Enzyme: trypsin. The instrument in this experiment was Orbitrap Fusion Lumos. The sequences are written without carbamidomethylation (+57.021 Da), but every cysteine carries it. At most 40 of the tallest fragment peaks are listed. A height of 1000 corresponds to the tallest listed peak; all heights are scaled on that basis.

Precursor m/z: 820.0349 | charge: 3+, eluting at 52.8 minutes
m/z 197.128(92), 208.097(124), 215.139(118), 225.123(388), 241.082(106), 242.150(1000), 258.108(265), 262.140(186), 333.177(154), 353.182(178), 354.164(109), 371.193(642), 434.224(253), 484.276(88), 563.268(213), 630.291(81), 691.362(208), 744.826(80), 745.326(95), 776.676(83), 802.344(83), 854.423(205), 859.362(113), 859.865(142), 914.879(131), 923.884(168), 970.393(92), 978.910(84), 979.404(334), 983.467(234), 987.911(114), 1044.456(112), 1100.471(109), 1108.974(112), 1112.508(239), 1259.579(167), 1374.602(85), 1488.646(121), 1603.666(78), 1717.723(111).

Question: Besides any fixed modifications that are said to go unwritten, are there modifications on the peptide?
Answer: None to report.

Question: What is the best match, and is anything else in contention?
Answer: LQELQENDNDFEEYKETADK
Certainty: 99%

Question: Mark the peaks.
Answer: [(242.150, "b2"), (371.193, "b3"), (225.123, "b2-NH3"), (979.404, "y16-NH3++"), (258.108, "int(QE)"), (434.224, "y4"), (1112.508, "y9"), (983.467, "y8"), (563.268, "y5"), (691.362, "y6"), (854.423, "y7"), (262.140, "y2"), (353.182, "b3-H2O"), (923.884, "y15++"), (1259.579, "y10"), (333.177, "y3"), (859.865, "y14++ M+1"), (914.879, "y15-H2O++"), (1488.646, "y12"), (987.911, "y16++"), (859.362, "y14++"), (1108.974, "y18++"), (1044.456, "y17++"), (1717.723, "y14"), (354.164, "b3-NH3"), (1100.471, "y18-NH3++"), (745.326, "y12++ M+1"), (484.276, "b4"), (1374.602, "y11"), (978.910, "y16-H2O++"), (802.344, "y13++"), (630.291, "y10++"), (744.826, "y12++"), (1603.666, "y13")]

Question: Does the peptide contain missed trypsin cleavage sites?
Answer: Yes, 1: after K15.

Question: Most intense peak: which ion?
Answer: For m/z 242.150, the assignment is b2: the first 2 residues (LQ), charge 1+.

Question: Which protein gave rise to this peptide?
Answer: Myosin heavy chain (EHI_110180, C4LU72), residues 1948 to 1967.

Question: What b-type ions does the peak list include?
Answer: b2, b3 and b4.